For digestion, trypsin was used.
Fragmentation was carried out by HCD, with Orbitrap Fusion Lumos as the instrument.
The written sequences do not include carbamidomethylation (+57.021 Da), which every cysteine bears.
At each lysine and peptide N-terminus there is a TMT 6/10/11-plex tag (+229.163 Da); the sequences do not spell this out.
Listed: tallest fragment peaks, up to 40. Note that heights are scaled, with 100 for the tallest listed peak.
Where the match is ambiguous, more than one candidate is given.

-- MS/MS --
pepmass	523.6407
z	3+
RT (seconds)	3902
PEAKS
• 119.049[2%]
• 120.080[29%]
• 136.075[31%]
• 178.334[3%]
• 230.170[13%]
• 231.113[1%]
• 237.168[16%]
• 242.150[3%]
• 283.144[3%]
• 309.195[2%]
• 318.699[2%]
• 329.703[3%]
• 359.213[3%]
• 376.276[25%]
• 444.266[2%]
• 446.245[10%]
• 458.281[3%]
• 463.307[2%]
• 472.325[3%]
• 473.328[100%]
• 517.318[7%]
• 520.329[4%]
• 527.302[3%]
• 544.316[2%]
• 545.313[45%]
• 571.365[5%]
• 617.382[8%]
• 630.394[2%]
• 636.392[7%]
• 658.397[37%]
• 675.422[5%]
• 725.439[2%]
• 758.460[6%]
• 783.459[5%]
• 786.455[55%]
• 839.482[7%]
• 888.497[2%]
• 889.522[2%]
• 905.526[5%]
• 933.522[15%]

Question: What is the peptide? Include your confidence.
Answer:
1. ESVLQFYPK (firm, 99%)

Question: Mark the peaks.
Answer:
120.080,Imm-F
136.075,Imm-Y
230.170,whole tag
237.168,y2++
242.150,internal-LQ
318.699,y3++
359.213,b1
376.276,y1
446.245,b2
473.328,y2
517.318,a3
527.302,b3-H2O
545.313,b3
636.392,y3
658.397,b4
758.460,a5
783.459,y4
786.455,b5
905.526,a6
933.522,b6

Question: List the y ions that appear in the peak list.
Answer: y1, y2, y3 and y4.